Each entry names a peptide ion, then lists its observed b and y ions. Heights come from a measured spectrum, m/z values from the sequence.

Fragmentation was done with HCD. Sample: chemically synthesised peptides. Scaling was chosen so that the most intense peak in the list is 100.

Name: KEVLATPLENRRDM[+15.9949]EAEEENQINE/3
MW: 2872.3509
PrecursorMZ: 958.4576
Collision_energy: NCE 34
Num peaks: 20
148.060 22 y1
258.145 51 b2
262.103 100 y2
357.213 57 b3
375.187 8 y3
470.297 24 b4
541.334 14 b5
642.382 14 b6
761.920 22 b13++
999.999 8 b17++
1064.521 5 b18++
1116.495 8 y18++
1129.042 14 b19++
1167.019 8 y19++
1186.063 32 b20++
1202.538 16 y20++
1250.093 32 b21++
1259.080 14 y21++
1308.614 8 y22++
1373.135 5 y23++

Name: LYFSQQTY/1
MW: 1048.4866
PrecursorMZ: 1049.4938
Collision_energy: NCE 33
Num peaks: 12
182.081 22 y1
277.155 100 b2
283.129 12 y2
411.187 9 y3
424.223 30 b3
511.255 13 b4
539.246 4 y4
626.278 2 y5
639.314 9 b5
767.372 7 b6
773.346 1 y6
868.420 2 b7

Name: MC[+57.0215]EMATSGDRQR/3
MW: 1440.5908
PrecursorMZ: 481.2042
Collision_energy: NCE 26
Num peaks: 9
230.143 2 y3++
292.078 14 b2
410.207 4 y7++
421.121 5 b3
445.726 13 y8++
459.279 3 y3
511.246 30 y9++
575.767 100 y10++
655.782 92 y11++